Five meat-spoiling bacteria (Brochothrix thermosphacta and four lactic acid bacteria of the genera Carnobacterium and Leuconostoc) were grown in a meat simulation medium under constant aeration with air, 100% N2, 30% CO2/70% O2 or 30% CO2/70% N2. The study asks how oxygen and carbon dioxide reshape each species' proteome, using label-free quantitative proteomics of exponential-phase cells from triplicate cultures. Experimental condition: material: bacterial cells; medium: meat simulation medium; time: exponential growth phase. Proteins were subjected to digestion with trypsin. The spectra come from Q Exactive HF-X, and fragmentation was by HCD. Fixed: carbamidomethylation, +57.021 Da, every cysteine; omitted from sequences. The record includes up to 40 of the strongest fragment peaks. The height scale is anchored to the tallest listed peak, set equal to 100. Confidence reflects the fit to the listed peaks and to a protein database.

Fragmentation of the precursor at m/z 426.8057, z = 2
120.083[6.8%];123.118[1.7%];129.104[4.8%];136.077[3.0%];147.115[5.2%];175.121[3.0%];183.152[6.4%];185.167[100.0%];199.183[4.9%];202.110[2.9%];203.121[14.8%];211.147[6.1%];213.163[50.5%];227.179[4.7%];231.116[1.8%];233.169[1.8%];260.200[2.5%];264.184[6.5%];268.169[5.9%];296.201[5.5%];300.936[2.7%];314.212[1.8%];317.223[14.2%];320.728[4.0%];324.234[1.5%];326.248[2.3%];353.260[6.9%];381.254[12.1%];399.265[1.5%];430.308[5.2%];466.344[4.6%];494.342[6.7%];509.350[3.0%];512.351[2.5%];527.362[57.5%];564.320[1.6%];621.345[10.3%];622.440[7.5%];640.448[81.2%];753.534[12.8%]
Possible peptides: {"VILPIGLK": "confident, 99%"}
Elemental formula: C42H77N9O9
Monoisotopic mass: 851.5844 Da
Explained intensity: 81%
Cleavages seen: 7 of 7
Residues whose order the peaks leave open: none
Matched peaks: 147.115: y1, 260.200: y2, 317.223: y3, 430.308: y4, 527.362: y5, 264.184: y5^2+, 640.448: y6, 320.728: y6^2+, 753.534: y7, 213.163: b2, 326.248: b3, 129.104: y1-H2O, 185.167: a2, 183.152: LP-CO internal, 199.183: IL-CO internal, 211.147: LP internal, 227.179: IL internal, 268.169: PIG internal, 324.234: ILP internal, 381.254: LPIG internal